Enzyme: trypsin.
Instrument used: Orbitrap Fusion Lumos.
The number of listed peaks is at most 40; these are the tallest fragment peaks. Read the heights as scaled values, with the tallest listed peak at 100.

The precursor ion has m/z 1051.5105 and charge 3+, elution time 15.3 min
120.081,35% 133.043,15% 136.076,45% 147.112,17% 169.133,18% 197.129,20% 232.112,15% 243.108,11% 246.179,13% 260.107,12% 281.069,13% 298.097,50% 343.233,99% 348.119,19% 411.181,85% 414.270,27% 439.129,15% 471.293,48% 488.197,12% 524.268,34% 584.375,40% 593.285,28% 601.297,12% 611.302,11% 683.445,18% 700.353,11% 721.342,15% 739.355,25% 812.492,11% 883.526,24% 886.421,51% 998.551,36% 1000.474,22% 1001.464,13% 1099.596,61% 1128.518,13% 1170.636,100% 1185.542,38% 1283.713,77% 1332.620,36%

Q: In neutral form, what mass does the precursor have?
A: A neutral mass of 3151.510 Da follows from (m/z − 1.00728) × 3.

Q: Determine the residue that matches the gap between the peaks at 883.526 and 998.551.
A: Difference 115.025, in line with aspartate (D) (residue mass 115.027).

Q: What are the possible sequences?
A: {"C[+57.0215]HIISQFNQGFYDC[+57.0215]VIATDAEVLGAPVK": 0.99}

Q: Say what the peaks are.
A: immonium F 120.08; a1 133.04; immonium Y 136.08; y1 147.11; int(PV-28) 169.13; int(PV) 197.13; int(C[+57.0215]V-28) 232.11; int(NQ) 243.11; y2 246.18; int(C[+57.0215]V) 260.11; b2 298.10; y3 343.23; b3 411.18; y4 414.27; int(YDC[+57.0215]) 439.13; y5 471.29; b4 524.27; y6 584.38; b10^2 593.29; b5 611.30; y7 683.45; b6-18 721.34; b6 739.36; y8 812.49; y9 883.53; b7 886.42; y10 998.55; b8 1000.47; y11 1099.60; b9 1128.52; y12 1170.64; b10 1185.54; y13 1283.71; b11 1332.62

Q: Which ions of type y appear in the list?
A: y1, y2, y3, y4, y5, y6, y7, y8, y9, y10, y11, y12 and y13.